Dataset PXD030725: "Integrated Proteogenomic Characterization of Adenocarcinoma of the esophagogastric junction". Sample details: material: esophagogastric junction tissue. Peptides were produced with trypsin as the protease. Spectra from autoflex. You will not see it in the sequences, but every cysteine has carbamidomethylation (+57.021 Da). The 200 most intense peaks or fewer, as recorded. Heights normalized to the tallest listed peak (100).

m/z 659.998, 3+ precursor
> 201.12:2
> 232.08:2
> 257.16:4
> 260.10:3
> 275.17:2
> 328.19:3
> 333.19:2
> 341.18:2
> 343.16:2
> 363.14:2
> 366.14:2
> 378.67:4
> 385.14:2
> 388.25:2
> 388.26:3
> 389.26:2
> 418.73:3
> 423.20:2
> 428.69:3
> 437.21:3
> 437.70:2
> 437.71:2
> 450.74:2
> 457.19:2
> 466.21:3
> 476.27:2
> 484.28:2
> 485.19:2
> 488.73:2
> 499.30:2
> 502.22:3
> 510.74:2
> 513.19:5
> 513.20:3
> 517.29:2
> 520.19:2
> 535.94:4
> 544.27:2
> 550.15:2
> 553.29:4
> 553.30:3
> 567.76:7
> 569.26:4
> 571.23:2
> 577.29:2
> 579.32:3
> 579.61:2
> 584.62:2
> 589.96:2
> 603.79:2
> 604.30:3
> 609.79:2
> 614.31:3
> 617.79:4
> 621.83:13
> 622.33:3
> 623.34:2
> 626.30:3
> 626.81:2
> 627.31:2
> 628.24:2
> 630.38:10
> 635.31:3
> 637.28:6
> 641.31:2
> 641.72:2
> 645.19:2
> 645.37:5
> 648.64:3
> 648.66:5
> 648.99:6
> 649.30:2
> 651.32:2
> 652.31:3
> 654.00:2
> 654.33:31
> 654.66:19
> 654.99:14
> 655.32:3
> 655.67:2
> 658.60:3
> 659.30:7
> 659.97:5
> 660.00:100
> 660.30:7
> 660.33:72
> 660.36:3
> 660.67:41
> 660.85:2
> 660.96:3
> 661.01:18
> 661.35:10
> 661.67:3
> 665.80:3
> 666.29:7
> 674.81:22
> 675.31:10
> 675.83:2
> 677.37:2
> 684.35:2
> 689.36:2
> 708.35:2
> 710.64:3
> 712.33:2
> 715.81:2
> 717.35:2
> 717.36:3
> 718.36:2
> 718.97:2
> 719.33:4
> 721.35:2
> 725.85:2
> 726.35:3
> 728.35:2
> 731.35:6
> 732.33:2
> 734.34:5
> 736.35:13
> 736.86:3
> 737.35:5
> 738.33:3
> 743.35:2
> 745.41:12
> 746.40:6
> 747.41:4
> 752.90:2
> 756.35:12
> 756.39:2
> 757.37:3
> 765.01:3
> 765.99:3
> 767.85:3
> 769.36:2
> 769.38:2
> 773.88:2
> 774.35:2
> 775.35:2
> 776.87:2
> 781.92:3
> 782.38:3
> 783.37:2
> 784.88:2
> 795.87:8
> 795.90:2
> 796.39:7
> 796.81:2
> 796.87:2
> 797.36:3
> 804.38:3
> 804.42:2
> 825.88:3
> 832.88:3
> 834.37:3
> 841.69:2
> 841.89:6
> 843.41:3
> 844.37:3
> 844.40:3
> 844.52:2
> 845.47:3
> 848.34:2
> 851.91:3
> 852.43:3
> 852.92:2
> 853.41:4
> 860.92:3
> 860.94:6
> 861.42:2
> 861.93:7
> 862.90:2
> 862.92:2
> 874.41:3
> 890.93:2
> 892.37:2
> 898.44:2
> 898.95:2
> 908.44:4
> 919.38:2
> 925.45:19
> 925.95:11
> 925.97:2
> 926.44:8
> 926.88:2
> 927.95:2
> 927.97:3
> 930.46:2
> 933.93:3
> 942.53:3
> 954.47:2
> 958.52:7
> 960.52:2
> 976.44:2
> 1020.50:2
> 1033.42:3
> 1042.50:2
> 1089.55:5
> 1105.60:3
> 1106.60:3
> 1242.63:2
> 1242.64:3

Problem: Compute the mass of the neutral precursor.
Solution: Neutral mass: 1976.972 Da; formula: (m/z − 1.00728) × 3.

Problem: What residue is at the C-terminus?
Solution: Lysine (K)

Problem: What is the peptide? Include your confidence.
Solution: {"KEDTYVHFNVDIELQK": 0.99}

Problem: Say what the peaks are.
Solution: 275.17 is y2+, 388.26 is y3+, 517.29 is y4+, 630.38 is y5+, 745.41 is y6+, 958.52 is y8+, 1105.60 is y9+, 553.30 is y9++, 1242.64 is y10+, 621.83 is y10++, 752.90 is y12++, 860.94 is y14++, 925.45 is y15++, 637.28 is b5+, 736.35 is b6+, 437.21 is b7++, 1020.50 is b8+, 510.74 is b8++, 567.76 is b9++, 674.81 is b11++, 731.35 is b12++, 795.87 is b13++, 852.43 is b14++, 851.91 is y14-H2O++, 457.19 is b4-NH3+, 719.33 is b6-NH3+, 428.69 is b7-NH3++, 502.22 is b8-NH3++, 665.80 is b11-H2O++, 666.29 is b11-NH3++, 843.41 is b14-H2O++, 654.00 is parent-H2O+++, 654.33 is parent-NH3+++, 660.00 is parent+++, 328.19 is internal-VDI, 437.71 is b7++ M+1, 622.33 is y10++ M+1, 654.66 is parent-NH3+++ M+1, 660.33 is parent+++ M+1, 660.67 is parent+++ M+2, 661.01 is parent+++ M+3, 675.31 is b11++ M+1, 746.40 is y6+ M+1, 925.95 is y15++ M+1, 1106.60 is y9+ M+1

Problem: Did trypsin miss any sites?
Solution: Count: 1. Location: after K1.

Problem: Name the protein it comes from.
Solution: Axin interactor, dorsalization-associated protein (AIDA, Q96BJ3), residues 213 to 228.